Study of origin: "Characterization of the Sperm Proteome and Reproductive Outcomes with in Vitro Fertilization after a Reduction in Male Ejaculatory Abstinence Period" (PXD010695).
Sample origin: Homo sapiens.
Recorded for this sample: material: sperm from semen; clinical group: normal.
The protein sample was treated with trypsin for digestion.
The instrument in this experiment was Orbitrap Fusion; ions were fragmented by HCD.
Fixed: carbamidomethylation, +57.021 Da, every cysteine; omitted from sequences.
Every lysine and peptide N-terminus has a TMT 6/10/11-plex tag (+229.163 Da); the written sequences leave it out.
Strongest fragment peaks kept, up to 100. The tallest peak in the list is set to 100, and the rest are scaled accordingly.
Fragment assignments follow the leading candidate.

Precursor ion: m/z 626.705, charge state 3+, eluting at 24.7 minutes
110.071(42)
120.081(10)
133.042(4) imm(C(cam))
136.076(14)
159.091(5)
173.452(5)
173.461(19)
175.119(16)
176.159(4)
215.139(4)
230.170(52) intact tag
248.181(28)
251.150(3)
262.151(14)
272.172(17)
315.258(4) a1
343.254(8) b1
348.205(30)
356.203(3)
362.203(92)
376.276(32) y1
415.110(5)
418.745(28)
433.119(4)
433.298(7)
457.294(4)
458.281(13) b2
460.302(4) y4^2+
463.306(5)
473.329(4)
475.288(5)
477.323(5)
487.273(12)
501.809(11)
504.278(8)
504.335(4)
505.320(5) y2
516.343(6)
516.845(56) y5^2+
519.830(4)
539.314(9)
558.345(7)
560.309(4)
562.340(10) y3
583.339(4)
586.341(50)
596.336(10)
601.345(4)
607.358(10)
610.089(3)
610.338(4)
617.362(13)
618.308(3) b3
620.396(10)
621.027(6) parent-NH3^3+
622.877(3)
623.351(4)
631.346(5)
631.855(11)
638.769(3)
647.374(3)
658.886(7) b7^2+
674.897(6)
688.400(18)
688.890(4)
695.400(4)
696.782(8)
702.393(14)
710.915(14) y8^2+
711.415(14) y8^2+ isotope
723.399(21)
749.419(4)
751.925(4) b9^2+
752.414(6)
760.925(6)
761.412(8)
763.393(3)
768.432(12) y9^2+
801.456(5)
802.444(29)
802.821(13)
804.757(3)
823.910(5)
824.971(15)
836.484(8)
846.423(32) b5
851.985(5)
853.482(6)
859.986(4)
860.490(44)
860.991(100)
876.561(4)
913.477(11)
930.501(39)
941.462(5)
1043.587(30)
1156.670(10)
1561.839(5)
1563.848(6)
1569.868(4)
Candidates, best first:
- LDCLDLKGEK | secure
Modified residues: only the fixed ones | Formula: C74[13C]12H147N16[15N]3O24S | Calculated monoisotopic mass: 1877.0901 Da | Cleavages seen: 8 of 9 | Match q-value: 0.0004 | Stretches of unproven order: L4-D5
Likely interfering peptide: EQVHLIQNAIIESR, charge 3, m/z 627.02; its peaks: 175.119 [y1] | 262.151 [y2] | 487.273 [b2] | 504.278 [y4] | 586.341 [b3] | 617.362 [y5] | 688.400 [y6] | 723.399 [b4] | 802.444 [y7] | 836.484 [b5] | 930.501 [y8] | 1043.587 [y9] | 1156.670 [y10]